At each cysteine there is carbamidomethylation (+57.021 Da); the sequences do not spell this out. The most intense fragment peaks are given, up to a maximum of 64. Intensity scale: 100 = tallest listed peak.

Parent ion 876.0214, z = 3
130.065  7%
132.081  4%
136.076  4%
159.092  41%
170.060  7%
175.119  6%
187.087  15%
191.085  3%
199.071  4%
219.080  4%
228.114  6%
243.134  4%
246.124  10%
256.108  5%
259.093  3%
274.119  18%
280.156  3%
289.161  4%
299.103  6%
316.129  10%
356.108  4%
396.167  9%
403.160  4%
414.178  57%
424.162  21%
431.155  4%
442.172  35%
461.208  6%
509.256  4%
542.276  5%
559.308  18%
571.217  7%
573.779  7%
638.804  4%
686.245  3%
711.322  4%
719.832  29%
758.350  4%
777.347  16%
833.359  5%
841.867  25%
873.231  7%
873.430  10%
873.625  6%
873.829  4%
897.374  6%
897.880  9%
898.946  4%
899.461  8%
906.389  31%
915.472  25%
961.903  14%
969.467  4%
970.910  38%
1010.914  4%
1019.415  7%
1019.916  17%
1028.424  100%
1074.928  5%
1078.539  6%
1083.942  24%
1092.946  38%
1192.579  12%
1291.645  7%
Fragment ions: 1028.424 [y_16(2+)], 414.178 [a_4], 159.092 [imm(W)], 1092.946 [y_17(2+)], 970.910 [y_15(2+)], 442.172 [b_4], 906.389 [y_14(2+)], 719.832 [y_11(2+)], 841.867 [y_13(2+)], 1083.942 [y_17-18(2+)], 424.162 [b_4-18], 559.308 [y_4], 274.119 [internal SW], 1019.916 [y_16-17(2+)], 777.347 [y_12(2+)], 961.903 [y_15-18(2+)], 246.124 [internal SW-28], 316.129 [internal WE], 897.880 [y_14-17(2+)], 573.779 [y_9(2+)], 571.217 [b_5], 1019.415 [y_16-18(2+)], 175.119 [y_1], 833.359 [y_13-17(2+)], 542.276 [y_4-17], 256.108 [internal SW-18], 136.076 [imm(Y)], 509.256 [y_8(2+)], 403.160 [internal SWE], 431.155 [internal WED], 711.322 [y_11-17(2+)], 243.134 [internal EL], 758.350 [y_6-17], 289.161 [y_2], 259.093 [internal EE], 280.156 [y_4(2+)], 686.245 [b_6]
Ranking:
  (pyro)-QGSWEDEEEDYEEELTDNRNR 0.99
Chemical formula: C107H152N30O48 | Monoisotopic mass: 2625.0375 Da | Intensity explained: 77% | From protein: Voltage-dependent L-type calcium channel subunit beta-1 (CACNB1, Q02641) | Taxon: Homo sapiens | Observed mass: 2625.042 Da | Stretches of unproven order: Q1-W4, Y11-E12, E14-D17, N18-R19

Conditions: Species sampled: Homo sapiens. Digestion: trypsin. Acquired with HCD fragmentation.